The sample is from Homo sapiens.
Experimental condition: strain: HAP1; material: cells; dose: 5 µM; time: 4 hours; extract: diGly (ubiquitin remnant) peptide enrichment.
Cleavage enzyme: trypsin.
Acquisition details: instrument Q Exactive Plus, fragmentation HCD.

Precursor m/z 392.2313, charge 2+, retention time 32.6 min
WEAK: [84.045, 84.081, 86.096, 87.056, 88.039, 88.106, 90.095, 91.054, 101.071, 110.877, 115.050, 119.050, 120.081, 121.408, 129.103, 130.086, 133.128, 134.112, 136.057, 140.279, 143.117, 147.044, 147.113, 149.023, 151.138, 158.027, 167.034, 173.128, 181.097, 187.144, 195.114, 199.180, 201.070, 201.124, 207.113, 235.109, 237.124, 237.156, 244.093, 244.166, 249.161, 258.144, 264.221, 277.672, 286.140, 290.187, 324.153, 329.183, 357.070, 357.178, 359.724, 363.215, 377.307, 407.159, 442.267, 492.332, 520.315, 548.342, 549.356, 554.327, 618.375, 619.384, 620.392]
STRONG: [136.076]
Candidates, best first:
#1 YAGDIIK(+4) | 99%
PTMs: a SILAC label on K7 | Chemical formula: C36H54[2H]4N8O11 | Calculated mass: 782.4476 Da | Error: +0.6 ppm | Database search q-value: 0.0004 | Protein match: Probable ATP-dependent RNA helicase DDX46 (DDX46, Q7L014) | Organism: Homo sapiens
Explained peaks: 86.096 imm L/I, 88.039 imm D, 133.128 y1-18, 134.112 y1-17, 136.076 imm Y, 151.138 y1, 207.113 a2, 235.109 b2, 244.093 int(AGD), 264.221 y2, 286.140 int(GDI), 357.178 int(AGDI), 377.307 y3, 407.159 b4, 492.332 y4, 549.356 y5, 620.392 y6